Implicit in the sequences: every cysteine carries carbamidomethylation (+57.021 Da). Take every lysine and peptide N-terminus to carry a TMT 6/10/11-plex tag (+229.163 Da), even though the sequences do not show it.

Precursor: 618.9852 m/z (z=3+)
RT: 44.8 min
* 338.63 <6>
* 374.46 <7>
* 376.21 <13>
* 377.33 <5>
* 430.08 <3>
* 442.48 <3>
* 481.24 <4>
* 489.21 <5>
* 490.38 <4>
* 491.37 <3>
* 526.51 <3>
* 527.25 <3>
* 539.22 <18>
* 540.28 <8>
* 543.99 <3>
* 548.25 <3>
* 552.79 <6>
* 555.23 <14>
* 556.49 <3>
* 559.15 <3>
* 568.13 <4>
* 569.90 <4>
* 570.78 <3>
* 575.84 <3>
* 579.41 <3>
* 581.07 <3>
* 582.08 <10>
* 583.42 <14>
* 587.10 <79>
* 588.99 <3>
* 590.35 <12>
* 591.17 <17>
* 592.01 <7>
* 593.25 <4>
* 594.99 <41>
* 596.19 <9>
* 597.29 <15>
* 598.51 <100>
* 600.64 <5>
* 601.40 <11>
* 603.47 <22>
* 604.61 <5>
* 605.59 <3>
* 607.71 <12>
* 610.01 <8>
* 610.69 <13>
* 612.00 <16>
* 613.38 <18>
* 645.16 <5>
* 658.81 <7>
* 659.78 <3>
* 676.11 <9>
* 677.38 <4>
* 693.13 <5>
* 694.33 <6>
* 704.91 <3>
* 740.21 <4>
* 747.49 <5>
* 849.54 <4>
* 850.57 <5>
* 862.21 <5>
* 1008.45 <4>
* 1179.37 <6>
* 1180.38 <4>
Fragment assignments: y(1)+ = 376.21 | y(2)+ = 539.22 | y(2)+ isotope = 540.28 | b(8)++ = 555.23 | y(8)++ = 582.08 | b(9)++ = 590.35 | b(10)++ = 658.81 | y(3)+ or b(4)-NH3+ = 676.11 | b(4)+ = 693.13 | y(4)+ = 747.49 | b(9)+ = 1179.37 | b(9)+ isotope = 1180.38
Candidates:
- FNSDSQAEAHYK [fairly high, 90%]
Elemental formula: C76[13C]8H125N19[15N]2O26 | Precursor error: +1.3 ppm | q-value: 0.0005 | Neutral mass: 1853.934 Da | Residues the ladder does not order: F1-D4, S5-E8

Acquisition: Organisms in this study: Homo sapiens and Mus musculus. Urea lysis, reduction/alkylation, methanol-chloroform precipitation, LysC/trypsin digestion, TMT10-plex labelling, basic-pH reversed-phase fractionation (12 fractions), nanoLC C18 with SPS-MS3 on an Orbitrap Fusion. Recorded for this sample: material: hippocampus; tmt channels: Ubqln2 knockout and wild type littermates mixed; method: TMT10-plex SPS-MS3, Orbitrap Fusion; fraction: 4. Enzyme used for proteolysis: trypsin. MS/MS fragmentation: CID. Fragment tolerance: 0.5 m/z.